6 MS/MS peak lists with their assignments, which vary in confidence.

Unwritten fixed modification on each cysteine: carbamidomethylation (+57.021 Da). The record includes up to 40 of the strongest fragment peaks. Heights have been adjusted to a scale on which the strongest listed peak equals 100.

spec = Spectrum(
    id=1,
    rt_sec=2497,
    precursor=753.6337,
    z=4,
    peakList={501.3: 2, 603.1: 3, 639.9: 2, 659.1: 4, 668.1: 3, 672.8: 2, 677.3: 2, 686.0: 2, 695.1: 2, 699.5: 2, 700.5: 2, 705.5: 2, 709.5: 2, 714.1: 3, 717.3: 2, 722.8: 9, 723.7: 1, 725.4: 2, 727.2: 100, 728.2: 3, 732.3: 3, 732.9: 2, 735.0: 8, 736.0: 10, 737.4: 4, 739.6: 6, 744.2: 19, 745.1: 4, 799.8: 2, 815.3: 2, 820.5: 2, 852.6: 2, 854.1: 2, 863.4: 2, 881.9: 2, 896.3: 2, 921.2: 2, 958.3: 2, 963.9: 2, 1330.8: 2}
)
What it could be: unassigned

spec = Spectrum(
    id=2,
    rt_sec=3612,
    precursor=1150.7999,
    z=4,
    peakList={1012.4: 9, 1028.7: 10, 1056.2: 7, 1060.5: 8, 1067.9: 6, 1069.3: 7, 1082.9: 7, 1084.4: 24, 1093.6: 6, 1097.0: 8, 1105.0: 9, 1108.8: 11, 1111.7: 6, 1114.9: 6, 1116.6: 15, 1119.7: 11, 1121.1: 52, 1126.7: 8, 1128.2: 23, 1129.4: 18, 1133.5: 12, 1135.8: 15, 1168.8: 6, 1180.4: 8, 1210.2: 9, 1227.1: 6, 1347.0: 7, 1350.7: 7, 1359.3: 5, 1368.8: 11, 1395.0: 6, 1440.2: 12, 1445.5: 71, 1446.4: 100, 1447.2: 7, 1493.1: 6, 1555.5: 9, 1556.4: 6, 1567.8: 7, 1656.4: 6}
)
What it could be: not identified

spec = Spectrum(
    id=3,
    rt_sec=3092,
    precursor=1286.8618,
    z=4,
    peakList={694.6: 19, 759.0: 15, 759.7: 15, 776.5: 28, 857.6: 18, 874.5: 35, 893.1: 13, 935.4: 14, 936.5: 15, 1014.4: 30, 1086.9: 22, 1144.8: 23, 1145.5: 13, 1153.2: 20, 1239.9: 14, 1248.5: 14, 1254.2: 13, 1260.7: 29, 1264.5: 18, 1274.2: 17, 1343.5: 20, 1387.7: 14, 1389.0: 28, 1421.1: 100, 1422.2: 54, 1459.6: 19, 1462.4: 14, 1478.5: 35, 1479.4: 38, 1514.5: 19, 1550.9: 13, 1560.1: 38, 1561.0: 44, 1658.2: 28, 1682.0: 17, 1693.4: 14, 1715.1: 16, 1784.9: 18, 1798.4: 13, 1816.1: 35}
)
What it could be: unassigned

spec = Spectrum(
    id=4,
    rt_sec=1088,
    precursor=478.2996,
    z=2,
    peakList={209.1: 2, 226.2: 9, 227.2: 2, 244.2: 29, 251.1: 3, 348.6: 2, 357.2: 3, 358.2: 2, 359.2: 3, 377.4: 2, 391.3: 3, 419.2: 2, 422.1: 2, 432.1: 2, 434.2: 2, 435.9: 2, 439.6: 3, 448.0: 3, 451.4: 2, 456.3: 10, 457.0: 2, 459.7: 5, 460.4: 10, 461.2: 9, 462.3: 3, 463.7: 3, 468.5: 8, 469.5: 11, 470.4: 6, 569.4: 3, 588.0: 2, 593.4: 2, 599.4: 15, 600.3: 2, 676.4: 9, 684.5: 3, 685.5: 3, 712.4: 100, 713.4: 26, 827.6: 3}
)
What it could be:
* LIESRIPK (60%)
* another sequence or form (40%)
Peak annotations: 712.4 b6+, 244.2 y2+, 713.4 b6+ 13C, 599.4 b5+, 469.5 p-H2O++, 226.2 y2-H2O+, 357.2 y3+, 684.5 a6+, 209.1 b2-H2O+

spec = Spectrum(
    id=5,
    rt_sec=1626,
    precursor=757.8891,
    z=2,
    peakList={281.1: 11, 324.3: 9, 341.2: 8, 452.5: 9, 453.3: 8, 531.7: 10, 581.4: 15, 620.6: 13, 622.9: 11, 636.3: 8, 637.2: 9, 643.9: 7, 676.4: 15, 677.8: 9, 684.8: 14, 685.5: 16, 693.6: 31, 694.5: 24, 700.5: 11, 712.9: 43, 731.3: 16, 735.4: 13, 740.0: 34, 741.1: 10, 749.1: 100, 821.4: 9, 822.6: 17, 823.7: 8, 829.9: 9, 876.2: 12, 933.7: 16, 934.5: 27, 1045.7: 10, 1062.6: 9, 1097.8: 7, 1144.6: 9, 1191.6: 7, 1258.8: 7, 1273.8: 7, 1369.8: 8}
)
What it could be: no reliable match

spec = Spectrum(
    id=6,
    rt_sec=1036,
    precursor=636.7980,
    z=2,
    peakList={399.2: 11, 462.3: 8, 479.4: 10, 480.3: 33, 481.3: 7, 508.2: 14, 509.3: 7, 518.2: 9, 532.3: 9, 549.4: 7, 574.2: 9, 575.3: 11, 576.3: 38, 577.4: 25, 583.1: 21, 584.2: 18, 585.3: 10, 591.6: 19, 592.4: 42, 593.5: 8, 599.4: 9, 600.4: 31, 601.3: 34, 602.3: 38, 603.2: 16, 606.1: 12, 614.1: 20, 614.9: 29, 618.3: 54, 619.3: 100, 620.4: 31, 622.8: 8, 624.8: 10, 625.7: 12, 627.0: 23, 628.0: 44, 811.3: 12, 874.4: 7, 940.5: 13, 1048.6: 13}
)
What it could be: not identified

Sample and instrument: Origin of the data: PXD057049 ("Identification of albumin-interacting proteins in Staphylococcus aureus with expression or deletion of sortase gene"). Organism(s): Staphylococcus aureus. Recorded for this sample: genotype: srtA deletion; treatment: albumin bait; extract: albumin pull-down. The protein sample was treated with trypsin for digestion. Spectra were acquired by CID fragmentation; the instrument was LTQ Orbitrap Elite. MS2 resolution: low (0.5 m/z tolerance).